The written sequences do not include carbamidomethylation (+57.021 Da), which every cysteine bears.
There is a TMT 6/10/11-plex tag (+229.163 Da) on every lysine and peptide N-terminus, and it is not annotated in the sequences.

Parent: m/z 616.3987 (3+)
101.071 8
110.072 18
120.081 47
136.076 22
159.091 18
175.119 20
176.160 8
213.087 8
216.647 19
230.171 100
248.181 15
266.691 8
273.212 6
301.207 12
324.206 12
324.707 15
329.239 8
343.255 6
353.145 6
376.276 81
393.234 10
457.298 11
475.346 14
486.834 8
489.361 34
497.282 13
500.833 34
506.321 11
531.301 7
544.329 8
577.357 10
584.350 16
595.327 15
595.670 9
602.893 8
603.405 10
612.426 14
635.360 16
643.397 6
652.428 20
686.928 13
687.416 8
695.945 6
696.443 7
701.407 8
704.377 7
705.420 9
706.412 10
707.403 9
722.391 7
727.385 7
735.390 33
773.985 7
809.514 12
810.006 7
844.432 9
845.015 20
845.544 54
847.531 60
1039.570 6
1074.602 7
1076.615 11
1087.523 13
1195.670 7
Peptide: AGVSVKPFQVK 0.99
Modified residues: only the fixed ones
Elemental formula: C78[13C]12H150N17[15N]3O20
Mass error: +5.1 ppm
Share of listed intensity explained: 44%
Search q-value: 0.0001
Order taken from the database: G2-V3, P7-F8
Peak annotations: 376.276 is y1 | 475.346 is y2 | 603.405 is y3 | 847.531 is y5 | 602.893 is y6 2+ | 652.428 is y7 2+ | 695.945 is y8 2+ | 773.985 is y10 2+ | 301.207 is b1 | 457.298 is b3 | 544.329 is b4 | 643.397 is b5 | 500.833 is b6 2+ | 686.928 is b9 2+ | 273.212 is a1 | 101.071 is immonium Q | 120.081 is immonium F | 230.171 is tag ion | 696.443 is y8 2+ isotope

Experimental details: Taxon: Rattus norvegicus. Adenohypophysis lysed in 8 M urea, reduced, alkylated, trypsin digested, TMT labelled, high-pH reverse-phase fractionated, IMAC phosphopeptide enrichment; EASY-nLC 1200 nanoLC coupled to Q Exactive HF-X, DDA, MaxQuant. Recorded for this sample: material: adenohypophysis; multiplexed conditions: negative control and GnRH (gonadorelin) treated. Digestion of the proteins employed trypsin. The peptide ions were fragmented by HCD.